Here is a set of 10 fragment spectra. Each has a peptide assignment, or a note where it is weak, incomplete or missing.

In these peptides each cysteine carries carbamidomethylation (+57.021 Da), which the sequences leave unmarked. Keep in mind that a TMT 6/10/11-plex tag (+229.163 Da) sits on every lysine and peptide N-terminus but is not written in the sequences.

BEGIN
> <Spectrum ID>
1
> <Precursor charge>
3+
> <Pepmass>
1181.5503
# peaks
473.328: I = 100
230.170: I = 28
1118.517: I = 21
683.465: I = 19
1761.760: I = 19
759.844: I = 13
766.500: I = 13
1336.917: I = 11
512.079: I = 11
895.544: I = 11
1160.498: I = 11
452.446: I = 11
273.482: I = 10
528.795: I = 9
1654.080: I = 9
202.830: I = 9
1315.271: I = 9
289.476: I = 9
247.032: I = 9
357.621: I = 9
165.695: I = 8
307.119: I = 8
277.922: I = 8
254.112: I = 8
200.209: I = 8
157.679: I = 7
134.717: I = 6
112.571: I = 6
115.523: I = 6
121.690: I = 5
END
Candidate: TREEEEDSTM[Oxidation]EAGDQVSEDTVEM[Oxidation]PLPK
Conf.: 60%
Competing matches: none close
Explained peaks:
  230.17 tag ion
  473.33 y2
  683.47 y4
  766.50 y5-CH4SO
  895.54 y6-CH4SO
  1118.52 b7
  1761.76 b14-CH4SO

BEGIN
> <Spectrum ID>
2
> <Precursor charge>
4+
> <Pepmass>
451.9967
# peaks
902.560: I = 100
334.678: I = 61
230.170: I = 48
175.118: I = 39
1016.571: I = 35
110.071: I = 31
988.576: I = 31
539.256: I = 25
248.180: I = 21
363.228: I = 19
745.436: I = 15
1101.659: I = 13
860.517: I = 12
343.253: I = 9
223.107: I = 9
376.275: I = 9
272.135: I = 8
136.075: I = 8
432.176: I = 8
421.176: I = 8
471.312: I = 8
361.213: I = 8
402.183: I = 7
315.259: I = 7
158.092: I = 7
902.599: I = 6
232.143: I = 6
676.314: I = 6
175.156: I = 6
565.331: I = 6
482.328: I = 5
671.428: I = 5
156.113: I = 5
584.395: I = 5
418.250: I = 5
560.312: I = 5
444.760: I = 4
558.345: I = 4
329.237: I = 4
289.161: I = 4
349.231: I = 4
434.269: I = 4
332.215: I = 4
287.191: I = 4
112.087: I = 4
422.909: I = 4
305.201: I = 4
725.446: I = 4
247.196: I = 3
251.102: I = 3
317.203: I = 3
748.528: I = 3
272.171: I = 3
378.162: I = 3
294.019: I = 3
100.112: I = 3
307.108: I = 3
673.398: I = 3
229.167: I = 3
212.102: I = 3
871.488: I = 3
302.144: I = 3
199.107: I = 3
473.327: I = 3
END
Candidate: LRPEYQLHSYNR
Conf.: 99%
Competing matches: none close
Residues whose order the peaks leave open: R2-E4, S9-Y10
Explained peaks:
  110.07 immonium H
  112.09 immonium R-NH3
  136.08 immonium Y
  158.09 y1-NH3
  175.12 y1
  230.17 tag ion
  272.14 y2-NH3
  289.16 y2
  315.26 a1
  343.25 b1
  363.23 b4(2+)
  422.91 b8(3+)
  444.76 b5(2+)
  482.33 b2-NH3
  539.26 y4
  565.33 b7(2+)
  676.31 y5
  725.45 b4
  871.49 b5-NH3
  988.58 a6
  1016.57 b6

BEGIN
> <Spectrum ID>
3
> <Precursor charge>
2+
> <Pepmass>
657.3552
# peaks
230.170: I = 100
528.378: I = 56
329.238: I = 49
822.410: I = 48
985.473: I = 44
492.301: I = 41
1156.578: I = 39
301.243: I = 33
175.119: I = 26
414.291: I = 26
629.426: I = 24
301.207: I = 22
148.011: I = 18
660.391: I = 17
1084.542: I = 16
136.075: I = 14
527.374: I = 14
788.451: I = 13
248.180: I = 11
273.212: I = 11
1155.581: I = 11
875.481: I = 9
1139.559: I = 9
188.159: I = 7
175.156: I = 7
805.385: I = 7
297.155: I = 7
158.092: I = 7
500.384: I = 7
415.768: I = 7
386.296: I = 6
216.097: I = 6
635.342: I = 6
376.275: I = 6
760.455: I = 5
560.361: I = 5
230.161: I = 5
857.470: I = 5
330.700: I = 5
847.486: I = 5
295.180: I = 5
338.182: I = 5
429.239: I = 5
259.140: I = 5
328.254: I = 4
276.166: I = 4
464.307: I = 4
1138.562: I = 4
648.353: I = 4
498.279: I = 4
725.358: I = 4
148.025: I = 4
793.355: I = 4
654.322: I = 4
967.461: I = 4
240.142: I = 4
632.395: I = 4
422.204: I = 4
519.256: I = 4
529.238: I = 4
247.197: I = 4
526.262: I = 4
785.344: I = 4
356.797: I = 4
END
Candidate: VYPAQSYTR
Conf.: 99%
Competing matches: none close
Residues whose order the peaks leave open: none
Explained peaks:
  136.08 immonium Y
  158.09 y1-NH3
  175.12 y1
  216.10 internal QS
  230.17 tag ion
  259.14 y2-NH3
  276.17 y2
  297.16 internal PAQ
  301.24 a1
  329.24 b1
  422.20 y3-NH3
  464.31 a2
  492.30 b2
  526.26 y4
  632.40 a4
  648.35 precursor-H2O(2+)
  654.32 y5
  660.39 b4
  725.36 y6
  760.46 a5
  788.45 b5
  805.39 y7-NH3
  822.41 y7
  847.49 a6
  857.47 b6-H2O
  875.48 b6
  967.46 y8-H2O
  985.47 y8

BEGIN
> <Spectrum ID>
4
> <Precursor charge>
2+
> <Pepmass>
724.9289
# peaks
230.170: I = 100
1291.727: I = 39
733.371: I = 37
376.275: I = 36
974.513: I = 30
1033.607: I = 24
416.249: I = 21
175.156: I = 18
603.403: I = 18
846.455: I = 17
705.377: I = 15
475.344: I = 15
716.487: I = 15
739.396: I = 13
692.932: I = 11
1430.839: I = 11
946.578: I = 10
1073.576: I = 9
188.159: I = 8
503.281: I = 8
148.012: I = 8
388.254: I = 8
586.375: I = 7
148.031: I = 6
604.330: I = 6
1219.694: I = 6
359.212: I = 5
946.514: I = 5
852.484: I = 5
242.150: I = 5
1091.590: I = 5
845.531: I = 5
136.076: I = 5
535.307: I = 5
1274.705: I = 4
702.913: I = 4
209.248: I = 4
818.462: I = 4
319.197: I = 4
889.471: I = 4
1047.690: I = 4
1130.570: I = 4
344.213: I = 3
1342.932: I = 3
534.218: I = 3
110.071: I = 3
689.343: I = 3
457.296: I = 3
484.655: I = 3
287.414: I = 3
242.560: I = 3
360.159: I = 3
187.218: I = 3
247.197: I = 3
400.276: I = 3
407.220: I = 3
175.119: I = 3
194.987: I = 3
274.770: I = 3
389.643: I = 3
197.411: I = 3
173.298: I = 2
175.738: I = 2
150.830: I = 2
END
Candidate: WSTEIQVK
Conf.: 99%
Competing matches: none close
Residues whose order the peaks leave open: none
Explained peaks:
  230.17 tag ion
  242.15 internal IQ
  376.28 y1
  388.25 a1
  416.25 b1
  475.34 y2
  503.28 b2
  586.38 y3-NH3
  603.40 y3
  604.33 b3
  705.38 a4
  716.49 y4
  733.37 b4
  818.46 a5
  845.53 y5
  846.46 b5
  946.51 a6
  946.58 y6
  974.51 b6
  1033.61 y7
  1073.58 b7

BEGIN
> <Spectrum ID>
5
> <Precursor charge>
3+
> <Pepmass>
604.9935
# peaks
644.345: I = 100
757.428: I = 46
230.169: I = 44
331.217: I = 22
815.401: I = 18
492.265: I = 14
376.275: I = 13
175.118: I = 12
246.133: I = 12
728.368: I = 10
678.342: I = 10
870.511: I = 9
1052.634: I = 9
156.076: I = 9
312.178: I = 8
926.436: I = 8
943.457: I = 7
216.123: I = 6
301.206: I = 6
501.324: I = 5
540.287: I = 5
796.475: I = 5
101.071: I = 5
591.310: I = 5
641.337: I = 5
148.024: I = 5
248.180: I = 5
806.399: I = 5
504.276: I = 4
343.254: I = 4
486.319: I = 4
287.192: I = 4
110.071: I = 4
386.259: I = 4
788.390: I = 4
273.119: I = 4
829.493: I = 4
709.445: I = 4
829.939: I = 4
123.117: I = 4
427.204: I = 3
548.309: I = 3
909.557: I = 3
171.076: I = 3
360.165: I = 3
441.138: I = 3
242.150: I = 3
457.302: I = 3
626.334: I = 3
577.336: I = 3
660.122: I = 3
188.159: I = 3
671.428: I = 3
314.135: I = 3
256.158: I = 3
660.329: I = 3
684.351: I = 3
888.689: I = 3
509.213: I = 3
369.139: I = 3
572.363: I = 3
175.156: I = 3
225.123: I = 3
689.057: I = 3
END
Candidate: TPTDLLQSSTLDRH
Conf.: 99%
Competing matches: none close
Residues whose order the peaks leave open: P2-D4
Explained peaks:
  101.07 immonium Q
  110.07 immonium H
  156.08 y1
  230.17 tag ion
  242.15 internal LQ
  312.18 y2
  314.14 internal PTD
  331.22 b1
  427.20 y3
  501.32 a3
  540.29 y4
  626.33 b4-H2O
  641.34 y5
  644.35 b4
  684.35 y12-H2O(2+)
  728.37 y6
  757.43 b5
  815.40 y7
  870.51 b6
  926.44 y8-NH3
  943.46 y8

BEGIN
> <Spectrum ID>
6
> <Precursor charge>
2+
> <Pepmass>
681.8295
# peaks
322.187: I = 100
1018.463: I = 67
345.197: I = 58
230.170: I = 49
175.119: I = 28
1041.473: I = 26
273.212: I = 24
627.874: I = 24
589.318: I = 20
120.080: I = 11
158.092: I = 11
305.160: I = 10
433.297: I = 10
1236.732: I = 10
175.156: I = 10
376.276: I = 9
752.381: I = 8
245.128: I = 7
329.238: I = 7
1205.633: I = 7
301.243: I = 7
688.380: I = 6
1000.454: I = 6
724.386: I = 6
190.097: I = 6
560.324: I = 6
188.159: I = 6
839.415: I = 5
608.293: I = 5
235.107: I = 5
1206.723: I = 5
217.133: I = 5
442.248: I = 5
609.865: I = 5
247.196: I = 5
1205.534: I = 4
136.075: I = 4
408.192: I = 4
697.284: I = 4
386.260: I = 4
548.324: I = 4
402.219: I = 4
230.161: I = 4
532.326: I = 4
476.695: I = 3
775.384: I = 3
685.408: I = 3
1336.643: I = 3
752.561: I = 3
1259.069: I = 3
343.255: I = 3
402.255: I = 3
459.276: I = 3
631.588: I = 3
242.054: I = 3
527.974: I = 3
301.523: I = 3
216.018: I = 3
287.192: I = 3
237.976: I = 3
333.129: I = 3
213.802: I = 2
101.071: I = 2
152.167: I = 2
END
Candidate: DPFYSSDFR
Conf.: 99%
Competing matches: none close
Residues whose order the peaks leave open: S6-D7
Explained peaks:
  120.08 immonium F
  136.08 immonium Y
  158.09 y1-NH3
  175.12 y1
  217.13 internal PF-CO
  230.17 tag ion
  245.13 internal PF
  305.16 y2-NH3
  322.19 y2
  345.20 b1
  408.19 internal PFY
  442.25 b2
  589.32 b3
  697.28 internal PFYSSD
  724.39 a4
  752.38 b4
  839.42 b5
  1000.45 y8-H2O
  1018.46 y8
  1041.47 b7

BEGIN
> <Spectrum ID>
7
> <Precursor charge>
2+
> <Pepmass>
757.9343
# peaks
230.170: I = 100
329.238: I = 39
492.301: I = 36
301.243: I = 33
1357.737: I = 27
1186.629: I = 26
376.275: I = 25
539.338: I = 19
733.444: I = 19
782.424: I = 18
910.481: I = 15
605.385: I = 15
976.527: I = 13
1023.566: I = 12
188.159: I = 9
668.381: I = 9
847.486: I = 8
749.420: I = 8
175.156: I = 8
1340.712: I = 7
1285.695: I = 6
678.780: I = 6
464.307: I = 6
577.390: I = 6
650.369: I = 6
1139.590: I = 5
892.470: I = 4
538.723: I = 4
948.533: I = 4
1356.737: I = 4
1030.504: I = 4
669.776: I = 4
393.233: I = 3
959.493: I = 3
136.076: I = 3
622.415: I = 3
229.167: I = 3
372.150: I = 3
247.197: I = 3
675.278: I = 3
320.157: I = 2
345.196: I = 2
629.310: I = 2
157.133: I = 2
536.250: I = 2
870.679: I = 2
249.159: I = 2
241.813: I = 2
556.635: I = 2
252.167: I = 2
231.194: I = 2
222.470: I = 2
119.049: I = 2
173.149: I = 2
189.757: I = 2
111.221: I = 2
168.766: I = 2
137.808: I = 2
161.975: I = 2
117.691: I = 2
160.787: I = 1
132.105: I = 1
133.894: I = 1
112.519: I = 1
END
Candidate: VYLQNEYK
Conf.: 99%
Competing matches: none close
Residues whose order the peaks leave open: none
Explained peaks:
  136.08 immonium Y
  230.17 tag ion
  301.24 a1
  329.24 b1
  372.15 internal QNE
  376.28 y1
  464.31 a2
  492.30 b2
  539.34 y2
  577.39 a3
  605.39 b3
  650.37 y3-H2O
  668.38 y3
  733.44 b4
  749.42 precursor-NH3(2+)
  782.42 y4
  847.49 b5
  892.47 y5-H2O
  910.48 y5
  948.53 a6
  976.53 b6
  1023.57 y6
  1139.59 b7
  1186.63 y7

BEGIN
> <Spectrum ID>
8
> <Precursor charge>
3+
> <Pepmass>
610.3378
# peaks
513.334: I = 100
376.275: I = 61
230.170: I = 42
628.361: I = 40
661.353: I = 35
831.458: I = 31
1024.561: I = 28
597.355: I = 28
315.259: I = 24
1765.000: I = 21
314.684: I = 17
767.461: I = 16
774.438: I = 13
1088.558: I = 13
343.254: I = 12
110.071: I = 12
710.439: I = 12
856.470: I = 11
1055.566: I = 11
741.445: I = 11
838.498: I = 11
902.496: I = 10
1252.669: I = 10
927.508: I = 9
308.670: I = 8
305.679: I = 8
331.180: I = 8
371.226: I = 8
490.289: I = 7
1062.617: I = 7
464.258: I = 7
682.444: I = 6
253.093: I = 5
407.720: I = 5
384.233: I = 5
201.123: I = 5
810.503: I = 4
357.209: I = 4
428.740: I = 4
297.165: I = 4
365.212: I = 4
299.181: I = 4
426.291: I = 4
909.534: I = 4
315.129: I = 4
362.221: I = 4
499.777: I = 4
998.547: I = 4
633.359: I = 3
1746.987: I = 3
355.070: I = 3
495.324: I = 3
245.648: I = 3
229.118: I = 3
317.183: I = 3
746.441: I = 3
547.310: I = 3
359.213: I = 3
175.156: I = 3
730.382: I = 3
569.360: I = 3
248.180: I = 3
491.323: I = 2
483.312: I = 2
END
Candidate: IM[Oxidation]GNLGAADIDHK
Conf.: 99%
Competing matches: none close
Residues whose order the peaks leave open: none
Explained peaks:
  110.07 immonium H
  201.12 internal DI-CO
  229.12 internal DI
  230.17 tag ion
  253.09 internal DH
  305.68 y3-H2O(2+)
  314.68 y3(2+)
  315.13 internal GAAD
  315.26 a1
  343.25 b1
  362.22 y4-H2O(2+)
  371.23 y4(2+)
  376.28 y1
  426.29 b2-CH4SO
  428.74 y5(2+)
  464.26 y6(2+)
  483.31 b3-CH4SO
  490.29 b2
  495.32 y2-H2O
  499.78 y7(2+)
  513.33 y2
  547.31 b3
  597.36 b4-CH4SO
  628.36 y3
  633.36 a4
  661.35 b4
  710.44 b5-CH4SO
  741.45 y4
  746.44 a5
  767.46 b6-CH4SO
  774.44 b5
  831.46 b6
  838.50 b7-CH4SO
  856.47 y5
  902.50 b7
  909.53 b8-CH4SO
  927.51 y6
  998.55 y7
  1024.56 b9-CH4SO
  1055.57 y8
  1088.56 b9
  1252.67 b11-CH4SO

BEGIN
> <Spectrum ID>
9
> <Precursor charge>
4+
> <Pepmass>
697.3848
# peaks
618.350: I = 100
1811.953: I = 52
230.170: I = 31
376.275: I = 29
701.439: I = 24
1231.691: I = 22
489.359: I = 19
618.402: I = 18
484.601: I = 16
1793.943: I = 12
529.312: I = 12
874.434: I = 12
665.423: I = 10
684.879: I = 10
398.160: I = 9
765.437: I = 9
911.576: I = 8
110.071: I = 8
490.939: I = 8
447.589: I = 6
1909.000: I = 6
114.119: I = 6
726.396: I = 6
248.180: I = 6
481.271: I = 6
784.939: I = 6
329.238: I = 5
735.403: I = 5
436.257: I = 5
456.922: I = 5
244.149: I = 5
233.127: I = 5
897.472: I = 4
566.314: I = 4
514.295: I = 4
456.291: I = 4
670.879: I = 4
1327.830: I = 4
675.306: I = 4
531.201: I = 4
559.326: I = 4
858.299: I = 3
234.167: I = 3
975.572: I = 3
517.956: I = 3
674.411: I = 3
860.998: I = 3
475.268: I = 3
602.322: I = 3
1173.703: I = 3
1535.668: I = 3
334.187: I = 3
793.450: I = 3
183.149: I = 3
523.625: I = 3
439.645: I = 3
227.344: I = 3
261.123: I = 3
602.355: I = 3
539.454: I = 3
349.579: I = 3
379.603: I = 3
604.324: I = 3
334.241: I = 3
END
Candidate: VTEEADKHTVQDPLM[Oxidation]ELK
Conf.: 99%
Competing matches: none close
Residues whose order the peaks leave open: T2-E3, E4-D6
Explained peaks:
  110.07 immonium H
  230.17 tag ion
  329.24 b1
  376.28 y1
  456.92 b8(3+)
  489.36 y2
  523.63 b10(3+)
  559.33 b3
  566.31 b11(3+)
  618.40 y3
  684.88 b8(2+)
  701.44 y4-CH4SO
  726.40 b9-H2O(2+)
  735.40 b9(2+)
  765.44 y4
  784.94 b10(2+)
  874.43 b6
  897.47 b12-H2O(2+)
  911.58 y6-CH4SO
  975.57 y6
  1231.69 b7
  1793.94 b12-H2O
  1811.95 b12
  1909.00 b13

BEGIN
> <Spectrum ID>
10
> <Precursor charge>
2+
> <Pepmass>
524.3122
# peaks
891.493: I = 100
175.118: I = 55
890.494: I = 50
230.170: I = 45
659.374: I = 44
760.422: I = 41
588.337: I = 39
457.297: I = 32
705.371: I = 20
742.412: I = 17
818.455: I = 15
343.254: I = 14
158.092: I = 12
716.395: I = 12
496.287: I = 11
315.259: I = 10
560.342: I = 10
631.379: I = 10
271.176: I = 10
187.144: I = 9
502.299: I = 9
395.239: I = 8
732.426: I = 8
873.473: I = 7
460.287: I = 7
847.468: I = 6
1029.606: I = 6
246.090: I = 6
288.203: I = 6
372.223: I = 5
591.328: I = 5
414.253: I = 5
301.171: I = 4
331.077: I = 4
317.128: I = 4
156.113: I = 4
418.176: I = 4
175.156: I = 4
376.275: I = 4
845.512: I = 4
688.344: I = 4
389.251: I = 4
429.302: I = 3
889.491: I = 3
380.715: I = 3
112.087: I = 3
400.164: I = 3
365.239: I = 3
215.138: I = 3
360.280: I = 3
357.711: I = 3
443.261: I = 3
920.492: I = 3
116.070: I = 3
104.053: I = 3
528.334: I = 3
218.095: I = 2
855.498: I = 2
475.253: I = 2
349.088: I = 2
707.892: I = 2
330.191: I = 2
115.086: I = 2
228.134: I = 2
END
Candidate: LNMATLR
Conf.: 99%
Competing matches: none close
Residues whose order the peaks leave open: none
Explained peaks:
  104.05 immonium M
  112.09 immonium R-NH3
  158.09 y1-NH3
  175.12 y1
  187.14 internal TL-CO
  215.14 internal TL
  218.10 internal NM-CO
  230.17 tag ion
  246.09 internal NM
  271.18 y2-NH3
  288.20 y2
  315.26 a1
  317.13 internal NMA
  343.25 b1
  372.22 y3-NH3
  389.25 y3
  418.18 internal NMAT
  429.30 a2
  443.26 y4-NH3
  457.30 b2
  460.29 y4
  560.34 a3
  588.34 b3
  591.33 y5
  631.38 a4
  659.37 b4
  688.34 y6-NH3
  705.37 y6
  732.43 a5
  742.41 b5-H2O
  760.42 b5
  855.50 b6-H2O

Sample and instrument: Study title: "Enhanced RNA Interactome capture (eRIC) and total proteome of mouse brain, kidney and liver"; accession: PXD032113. Species: Mus musculus. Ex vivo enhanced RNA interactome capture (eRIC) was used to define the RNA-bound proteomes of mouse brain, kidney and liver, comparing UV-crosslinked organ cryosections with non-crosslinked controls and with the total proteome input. Organ cryosections UV-crosslinked (254 nm) or not, lysed, poly(A) RNPs captured on LNA2.T beads and RNase-eluted; SP3 digestion, TMT10plex labelling, high-pH fractionation; nano-LC C18 on Orbitrap Fusion Lumos, positive DDA. Digest: trypsin. The instrument in this experiment was Orbitrap Fusion Lumos.